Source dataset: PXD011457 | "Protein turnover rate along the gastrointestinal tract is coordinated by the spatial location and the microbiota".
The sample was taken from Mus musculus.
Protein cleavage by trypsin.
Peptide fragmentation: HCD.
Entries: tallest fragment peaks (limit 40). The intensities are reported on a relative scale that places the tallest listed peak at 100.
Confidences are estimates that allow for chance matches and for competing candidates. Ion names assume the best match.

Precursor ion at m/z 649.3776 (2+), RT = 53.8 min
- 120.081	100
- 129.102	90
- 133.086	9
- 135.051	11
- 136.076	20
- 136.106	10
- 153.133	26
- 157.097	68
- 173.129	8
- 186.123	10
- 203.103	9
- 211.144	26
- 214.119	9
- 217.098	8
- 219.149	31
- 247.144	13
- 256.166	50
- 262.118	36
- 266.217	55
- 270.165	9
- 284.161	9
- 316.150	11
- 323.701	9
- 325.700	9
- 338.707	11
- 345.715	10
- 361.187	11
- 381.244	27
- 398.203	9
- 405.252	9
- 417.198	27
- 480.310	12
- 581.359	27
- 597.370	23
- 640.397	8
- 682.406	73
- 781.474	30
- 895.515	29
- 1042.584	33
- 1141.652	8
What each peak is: 153.133 is y1 +K(+6.02), 266.217 is y2 +L, 381.244 is y3 +D, 480.310 is y4 +V, 581.359 is y5 +T, 682.406 is y6 +T, 781.474 is y7 +V, 895.515 is y8 +N, 1042.584 is y9 +F, 1141.652 is y10 +V, 157.097 is b2 +GV, 256.166 is b3 +V, 136.106 is y1-NH3, 129.102 is a2, 186.123 is internal-NV-CO, 203.103 is internal-TT, 214.119 is internal-NV, 219.149 is internal-VF-CO, 247.144 is internal-VF, 262.118 is internal-FN, 316.150 is internal-TVD, 361.187 is internal-VFN, 417.198 is internal-TTVD, 120.081 is imm(F)
Peptide matches:
#1 GVVFNVTTVDLK(+6.02) (confident, 99%)
Modified residues: a heavy SILAC label on K12 | Chemical formula: C53[13C]6H98N14O18 | Error: +1.7 ppm | Cleavages seen: 10 of 11 | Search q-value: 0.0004 | From protein: Chloride intracellular channel protein 5 (Clic5, Q8BXK9) | Protein positions: 46-57 | Protein's organism: Mus musculus